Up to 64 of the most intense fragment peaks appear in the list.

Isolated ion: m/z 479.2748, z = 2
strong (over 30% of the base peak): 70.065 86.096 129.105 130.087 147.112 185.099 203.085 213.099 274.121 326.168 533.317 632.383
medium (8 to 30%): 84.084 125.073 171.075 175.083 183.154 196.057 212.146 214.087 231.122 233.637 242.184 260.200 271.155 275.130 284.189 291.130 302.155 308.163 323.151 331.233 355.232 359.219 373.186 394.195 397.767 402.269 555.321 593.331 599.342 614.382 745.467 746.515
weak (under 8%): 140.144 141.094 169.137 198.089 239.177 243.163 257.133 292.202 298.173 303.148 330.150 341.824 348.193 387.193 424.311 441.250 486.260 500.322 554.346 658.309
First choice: DPLVMAAIK
Confidence: near certain, 99%
Matched intensity: 62% | Bond coverage: 7 of 8 | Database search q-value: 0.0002 | Protein match: MICOS complex subunit MIC60 (408548, A0A7M7LQI1) | Neutral mass: 956.535 Da
Ion assignments: Imm-P (70.065), Imm-L/I (86.096), y1-H2O (129.105), y1-NH3 (130.087), y1 (147.112), a2 (185.099), int MA (203.085), y2-H2O (242.184), y2-NH3 (243.163), y2 (260.200), int MAA (274.121), a3 (298.173), int VMA (302.155), b3-H2O (308.163), b3 (326.168), y3 (331.233), int VMAA (373.186), y4 (402.269), int PLVM (441.250), y5 (533.317), y6 (632.383), y7 (745.467)

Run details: Organism: Apis mellifera. Sample details: material: sperm; time: adult male, 2-3 weeks after emergence; method: MudPIT, strong cation exchange then C18, Agilent QTOF. The proteins had been digested by trypsin.